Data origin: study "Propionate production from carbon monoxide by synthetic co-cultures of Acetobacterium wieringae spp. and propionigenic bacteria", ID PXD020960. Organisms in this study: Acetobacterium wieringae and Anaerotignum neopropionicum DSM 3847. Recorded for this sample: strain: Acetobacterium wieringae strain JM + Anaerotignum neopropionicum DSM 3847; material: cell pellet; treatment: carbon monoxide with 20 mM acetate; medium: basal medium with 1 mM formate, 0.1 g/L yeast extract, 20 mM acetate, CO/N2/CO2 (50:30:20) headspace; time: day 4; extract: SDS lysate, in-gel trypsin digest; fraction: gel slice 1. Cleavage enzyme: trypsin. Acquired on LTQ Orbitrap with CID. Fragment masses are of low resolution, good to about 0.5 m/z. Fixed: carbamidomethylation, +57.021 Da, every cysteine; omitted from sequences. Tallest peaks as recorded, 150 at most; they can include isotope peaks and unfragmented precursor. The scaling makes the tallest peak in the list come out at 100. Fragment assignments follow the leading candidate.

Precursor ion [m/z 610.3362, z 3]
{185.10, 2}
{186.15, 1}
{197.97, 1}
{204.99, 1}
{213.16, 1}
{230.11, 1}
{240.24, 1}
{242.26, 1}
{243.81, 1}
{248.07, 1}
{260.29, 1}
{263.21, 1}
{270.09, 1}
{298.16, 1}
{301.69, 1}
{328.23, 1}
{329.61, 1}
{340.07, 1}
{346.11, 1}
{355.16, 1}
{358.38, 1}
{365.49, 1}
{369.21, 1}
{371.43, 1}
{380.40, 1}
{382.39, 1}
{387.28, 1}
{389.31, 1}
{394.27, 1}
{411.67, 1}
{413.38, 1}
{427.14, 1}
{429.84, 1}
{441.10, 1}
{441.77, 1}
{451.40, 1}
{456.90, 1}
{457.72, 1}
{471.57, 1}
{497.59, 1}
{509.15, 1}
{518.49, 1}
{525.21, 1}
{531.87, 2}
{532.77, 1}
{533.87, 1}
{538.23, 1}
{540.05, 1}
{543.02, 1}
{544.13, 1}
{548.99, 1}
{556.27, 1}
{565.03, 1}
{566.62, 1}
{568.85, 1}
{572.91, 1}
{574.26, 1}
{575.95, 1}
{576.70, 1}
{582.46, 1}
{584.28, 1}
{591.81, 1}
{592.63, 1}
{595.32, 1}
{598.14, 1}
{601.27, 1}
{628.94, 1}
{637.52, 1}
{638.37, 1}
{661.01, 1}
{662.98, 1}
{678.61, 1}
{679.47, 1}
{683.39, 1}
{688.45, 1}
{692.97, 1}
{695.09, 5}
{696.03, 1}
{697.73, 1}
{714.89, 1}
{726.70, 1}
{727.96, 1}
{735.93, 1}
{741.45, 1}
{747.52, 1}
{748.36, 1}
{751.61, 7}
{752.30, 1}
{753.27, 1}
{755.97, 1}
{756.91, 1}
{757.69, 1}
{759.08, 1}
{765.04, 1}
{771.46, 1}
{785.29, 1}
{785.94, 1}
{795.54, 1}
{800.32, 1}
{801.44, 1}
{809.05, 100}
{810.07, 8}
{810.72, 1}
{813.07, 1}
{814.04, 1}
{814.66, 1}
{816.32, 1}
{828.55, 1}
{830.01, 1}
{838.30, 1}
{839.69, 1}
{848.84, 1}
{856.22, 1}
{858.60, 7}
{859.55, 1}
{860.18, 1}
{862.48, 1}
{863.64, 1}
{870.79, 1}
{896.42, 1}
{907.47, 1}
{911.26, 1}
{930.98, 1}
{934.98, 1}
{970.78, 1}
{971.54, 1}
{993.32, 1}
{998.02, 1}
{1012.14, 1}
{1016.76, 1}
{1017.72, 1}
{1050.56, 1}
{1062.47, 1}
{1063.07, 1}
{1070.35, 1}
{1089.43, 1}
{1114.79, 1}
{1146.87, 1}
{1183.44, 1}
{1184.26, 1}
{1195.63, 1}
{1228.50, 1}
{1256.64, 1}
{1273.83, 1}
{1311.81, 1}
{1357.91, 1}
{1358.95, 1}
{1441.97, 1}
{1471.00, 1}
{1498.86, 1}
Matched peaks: y12(2+) = 695.09; y13(2+) +L = 751.61; y14(2+) +D = 809.05
Hits:
* LVDLDQESAVLKEELK 0.90
Theoretical neutral mass: 1827.9830 Da
Error: +2.1 ppm
Intensity explained: 69%
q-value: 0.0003
Source protein: DNA-directed RNA polymerase subunit beta' (rpoC, A0A5D0WIR9)
Taxon: Acetobacterium wieringae
Precursor neutral mass: 1827.987 Da
Order taken from the database: L1-V2, D5-K16